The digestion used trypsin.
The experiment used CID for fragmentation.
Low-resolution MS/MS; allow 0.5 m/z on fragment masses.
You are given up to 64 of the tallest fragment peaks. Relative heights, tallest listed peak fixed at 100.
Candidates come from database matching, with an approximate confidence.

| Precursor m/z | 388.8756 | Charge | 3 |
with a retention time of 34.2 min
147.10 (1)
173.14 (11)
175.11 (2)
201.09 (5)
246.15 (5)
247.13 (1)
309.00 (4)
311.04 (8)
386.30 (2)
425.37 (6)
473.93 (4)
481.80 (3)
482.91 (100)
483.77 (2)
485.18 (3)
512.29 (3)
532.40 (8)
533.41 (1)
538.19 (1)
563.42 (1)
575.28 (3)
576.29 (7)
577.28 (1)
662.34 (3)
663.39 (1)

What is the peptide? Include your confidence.
TVDSHISHIR
Certainty: 99%

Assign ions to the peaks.
a(2) (173.14), y(1) (175.11), b(2) (201.09), y(8)-H2O++ (473.93), y(8)++ (482.91), y(4) (512.29), y(9)++ (532.40)

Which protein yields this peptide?
DNA-binding response regulator (AZI86_09300, A0A150WSM0, Bdellovibrio bacteriovorus), residues 190 to 199 (shared; other genes: 3).

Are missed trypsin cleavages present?
It has none.